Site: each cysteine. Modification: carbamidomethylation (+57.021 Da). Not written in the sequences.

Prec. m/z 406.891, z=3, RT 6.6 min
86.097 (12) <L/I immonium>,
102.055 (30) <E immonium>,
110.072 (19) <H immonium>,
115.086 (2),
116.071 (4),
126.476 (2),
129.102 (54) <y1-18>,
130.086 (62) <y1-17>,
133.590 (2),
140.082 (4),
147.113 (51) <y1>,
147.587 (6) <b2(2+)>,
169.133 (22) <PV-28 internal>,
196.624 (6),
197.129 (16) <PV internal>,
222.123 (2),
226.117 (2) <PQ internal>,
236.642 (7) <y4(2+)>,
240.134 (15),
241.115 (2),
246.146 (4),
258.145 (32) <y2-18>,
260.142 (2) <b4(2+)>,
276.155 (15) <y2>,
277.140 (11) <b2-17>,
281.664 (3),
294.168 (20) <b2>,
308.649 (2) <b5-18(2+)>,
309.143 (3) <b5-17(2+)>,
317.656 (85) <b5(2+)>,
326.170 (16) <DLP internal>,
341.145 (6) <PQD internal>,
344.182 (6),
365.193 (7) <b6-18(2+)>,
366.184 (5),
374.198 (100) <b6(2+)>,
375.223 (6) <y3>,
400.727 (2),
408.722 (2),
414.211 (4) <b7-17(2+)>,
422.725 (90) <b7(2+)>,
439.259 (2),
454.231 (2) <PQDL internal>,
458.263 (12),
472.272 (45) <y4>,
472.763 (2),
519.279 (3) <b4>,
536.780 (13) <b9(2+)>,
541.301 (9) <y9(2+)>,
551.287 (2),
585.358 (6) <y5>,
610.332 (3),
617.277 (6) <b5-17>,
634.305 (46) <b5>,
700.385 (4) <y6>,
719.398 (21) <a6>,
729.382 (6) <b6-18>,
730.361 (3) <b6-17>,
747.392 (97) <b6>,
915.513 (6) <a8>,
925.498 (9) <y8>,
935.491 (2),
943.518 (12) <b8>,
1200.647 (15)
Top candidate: HRPQDLPVEK (99%)
Modified residues: none
Molecular formula: C53H87N17O16
Calculated monoisotopic mass: 1217.6517 Da
Explained intensity: 91%
Protein match: chitinase (SMACR_06074, A0A8S8ZG41)
Residues: 153-162
Organism: Sordaria macrospora
Observed mass: 1217.651 Da

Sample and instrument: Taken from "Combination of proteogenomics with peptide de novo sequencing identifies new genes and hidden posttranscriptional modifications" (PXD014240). Sampled organism(s): Sordaria macrospora. Experimental condition: strain: R19027 (wild type); genotype: wild type; genome: PRJNA391581; material: mycelium; time: 7 days; medium: BMM liquid medium; method: trypsin digestion, pH 8. Proteins were digested with trypsin.